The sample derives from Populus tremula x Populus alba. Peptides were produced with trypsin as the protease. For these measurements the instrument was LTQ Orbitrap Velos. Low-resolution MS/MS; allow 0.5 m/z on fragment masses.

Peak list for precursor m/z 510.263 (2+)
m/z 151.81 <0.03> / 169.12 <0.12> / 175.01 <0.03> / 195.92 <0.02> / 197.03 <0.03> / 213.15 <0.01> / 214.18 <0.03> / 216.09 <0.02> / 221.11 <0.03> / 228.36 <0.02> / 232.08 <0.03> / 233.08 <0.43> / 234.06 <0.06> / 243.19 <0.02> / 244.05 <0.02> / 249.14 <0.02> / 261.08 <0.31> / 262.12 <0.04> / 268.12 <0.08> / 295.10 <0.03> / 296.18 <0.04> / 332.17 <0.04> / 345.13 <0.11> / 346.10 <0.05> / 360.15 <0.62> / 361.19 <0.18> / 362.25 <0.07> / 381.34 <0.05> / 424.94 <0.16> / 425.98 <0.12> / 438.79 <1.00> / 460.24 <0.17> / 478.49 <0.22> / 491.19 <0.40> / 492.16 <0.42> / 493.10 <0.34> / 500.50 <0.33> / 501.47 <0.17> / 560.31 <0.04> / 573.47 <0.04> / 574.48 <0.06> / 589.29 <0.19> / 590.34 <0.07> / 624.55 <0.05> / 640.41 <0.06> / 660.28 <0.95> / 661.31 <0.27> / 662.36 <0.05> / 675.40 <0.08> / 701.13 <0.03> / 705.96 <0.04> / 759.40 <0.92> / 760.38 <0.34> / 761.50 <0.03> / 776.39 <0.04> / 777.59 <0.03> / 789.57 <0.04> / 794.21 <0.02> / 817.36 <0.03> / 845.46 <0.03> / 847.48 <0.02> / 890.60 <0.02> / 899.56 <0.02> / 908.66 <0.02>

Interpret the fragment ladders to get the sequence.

Precursor m/z 510.263, charge 2+, neutral mass 1018.511 Da.

With water plus a proton (19.018) as the starting point, the y ladder from the C-terminus reads:
y1 175.01: +155.99 = R
y2 232.08: +57.07 = G
y3 345.13: +113.05 = L/I
y4 460.24: +115.11 = D
y5 589.29: +129.05 = E
y6 660.28: +70.99 = A
y7 759.40: +99.12 = V
Last y -> MH+ (whole peptide): 260.12 = a gap that may be E + M, or F + L/I, or L/I + M(+15.99), or P + Y (this step gives no order)

Take a proton (1.007) as the start and read the b series from the N-terminus:
b2 261.08: +260.07 = a gap that may be E + M, or F + L/I, or L/I + M(+15.99), or P + Y (this step gives no order)
b3 360.15: +99.07 = V
b5 560.31: +200.16 = a gap that may be A + E, or L/I + S, or T + V (this step gives no order)
b6 675.40: +115.09 = D
b8 845.46: +170.06 = a gap that may be A + V, or G + L/I (this step gives no order)
Last b -> MH+ - H2O (whole peptide): 156.05 = R

Sequence with mass gaps: {260.07}VAEDLGR. L = Leu or Ile.

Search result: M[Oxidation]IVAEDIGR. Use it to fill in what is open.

260.07 Da is M[Oxidation]I, whose residues add up to 260.119.
Its calculated mass is 1018.512 Da, and the precursor gives 1018.511.

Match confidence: confident
Peak assignments: 660.28 y6, 759.40 y7, 360.15 b3, 233.08 a2, 760.38 y7 isotope, 261.08 b2, 661.31 y6 isotope, 589.29 y5, 361.19 b3 isotope, 460.24 y4, 345.13 y3, 675.40 b6, 590.34 y5 isotope, 332.17 a3, 560.31 b5, 232.08 y2, 295.10 y5^2, 817.36 a8, 175.01 y1, 845.46 b8, 214.18 y2-H2O